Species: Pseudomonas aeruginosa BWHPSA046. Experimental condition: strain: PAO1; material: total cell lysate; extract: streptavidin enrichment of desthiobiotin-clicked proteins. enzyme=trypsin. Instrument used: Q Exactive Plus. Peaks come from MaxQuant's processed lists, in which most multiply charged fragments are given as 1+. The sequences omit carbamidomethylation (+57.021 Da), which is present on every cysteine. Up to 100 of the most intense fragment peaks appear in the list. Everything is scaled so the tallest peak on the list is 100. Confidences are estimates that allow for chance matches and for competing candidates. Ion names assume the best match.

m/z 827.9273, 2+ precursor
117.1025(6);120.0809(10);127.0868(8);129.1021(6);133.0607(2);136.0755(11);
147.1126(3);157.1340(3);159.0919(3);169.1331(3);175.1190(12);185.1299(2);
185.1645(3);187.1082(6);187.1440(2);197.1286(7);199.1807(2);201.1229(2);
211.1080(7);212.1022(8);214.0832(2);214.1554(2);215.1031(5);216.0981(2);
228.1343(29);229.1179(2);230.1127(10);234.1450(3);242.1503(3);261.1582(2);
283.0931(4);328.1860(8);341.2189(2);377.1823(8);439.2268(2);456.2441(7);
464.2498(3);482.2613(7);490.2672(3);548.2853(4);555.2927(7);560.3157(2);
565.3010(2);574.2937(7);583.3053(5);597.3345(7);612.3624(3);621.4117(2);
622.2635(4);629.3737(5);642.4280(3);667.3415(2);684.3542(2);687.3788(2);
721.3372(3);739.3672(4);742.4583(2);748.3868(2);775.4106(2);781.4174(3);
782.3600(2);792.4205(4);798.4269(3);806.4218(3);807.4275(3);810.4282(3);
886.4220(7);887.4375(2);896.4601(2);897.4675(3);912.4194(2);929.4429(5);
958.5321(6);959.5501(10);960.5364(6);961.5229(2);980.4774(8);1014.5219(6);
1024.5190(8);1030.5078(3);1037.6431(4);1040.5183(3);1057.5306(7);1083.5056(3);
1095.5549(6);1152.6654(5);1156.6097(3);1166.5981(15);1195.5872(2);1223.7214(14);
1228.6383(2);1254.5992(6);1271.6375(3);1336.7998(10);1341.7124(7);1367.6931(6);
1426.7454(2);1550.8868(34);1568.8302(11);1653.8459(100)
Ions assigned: 175.1190 [y1 +R], 896.4601 [y7], 1024.5190 [y8 +Q], 1095.5549 [y9 +A], 548.2853 [y9²⁺], 1166.5981 [y10 +A], 1426.7454 [y12 +FI], 229.1179 [b2 +(ac)-SV], 560.3157 [b5 +FIA], 211.1080 [b2-H2O], 201.1229 [a2], 120.0809 [Imm-F], 897.4675 [y7+i]
Top candidate: (ac)-SVFIAAQDHDLLQR (0.90)
Precursor error: -4.5 ppm
Intensity explained: 12%
Cleavages seen: 6 of 13
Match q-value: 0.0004
Measured neutral mass: 1653.840 Da
Residues the ladder does not order: S1-V2, F3-I4, D8-Q13